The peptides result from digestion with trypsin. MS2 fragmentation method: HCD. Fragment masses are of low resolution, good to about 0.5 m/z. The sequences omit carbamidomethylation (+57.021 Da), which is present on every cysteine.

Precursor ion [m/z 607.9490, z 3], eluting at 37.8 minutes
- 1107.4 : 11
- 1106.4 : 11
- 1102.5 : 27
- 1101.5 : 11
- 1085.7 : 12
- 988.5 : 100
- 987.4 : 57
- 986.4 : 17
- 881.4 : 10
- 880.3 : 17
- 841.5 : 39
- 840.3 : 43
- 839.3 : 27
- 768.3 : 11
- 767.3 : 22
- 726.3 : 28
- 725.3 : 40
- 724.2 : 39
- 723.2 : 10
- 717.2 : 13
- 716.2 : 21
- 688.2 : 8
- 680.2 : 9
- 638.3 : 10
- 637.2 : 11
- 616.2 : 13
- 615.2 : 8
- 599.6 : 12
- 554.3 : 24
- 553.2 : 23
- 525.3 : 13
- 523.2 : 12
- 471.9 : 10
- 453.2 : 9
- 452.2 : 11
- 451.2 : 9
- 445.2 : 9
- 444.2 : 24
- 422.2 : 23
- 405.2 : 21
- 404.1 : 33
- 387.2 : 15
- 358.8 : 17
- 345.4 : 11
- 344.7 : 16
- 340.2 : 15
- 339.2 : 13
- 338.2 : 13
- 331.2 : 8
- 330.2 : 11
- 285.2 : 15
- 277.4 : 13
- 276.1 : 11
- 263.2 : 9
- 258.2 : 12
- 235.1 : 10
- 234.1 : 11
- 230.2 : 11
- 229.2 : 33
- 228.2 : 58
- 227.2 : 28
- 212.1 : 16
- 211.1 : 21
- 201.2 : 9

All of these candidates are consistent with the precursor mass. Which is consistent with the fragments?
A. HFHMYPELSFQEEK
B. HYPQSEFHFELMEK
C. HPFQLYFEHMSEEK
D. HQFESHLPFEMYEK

A, which is HFHMYPELSFQEEK. Matches among the b and y ions: 14 for A, 3 for B, 4 for C and 3 for D.

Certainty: 99%
Fragment matches:
258.2,y2-H2O
276.1,y2
277.4,b4++
285.2,b2
358.8,b5++
387.2,y3-H2O
404.1,b3-H2O
405.2,y3
422.2,b3
471.9,b7++
553.2,b4
680.2,y5
688.2,a5
716.2,b5
767.3,y6
768.3,y6 iso1
880.3,y7
881.4,y7 iso1
1106.4,y9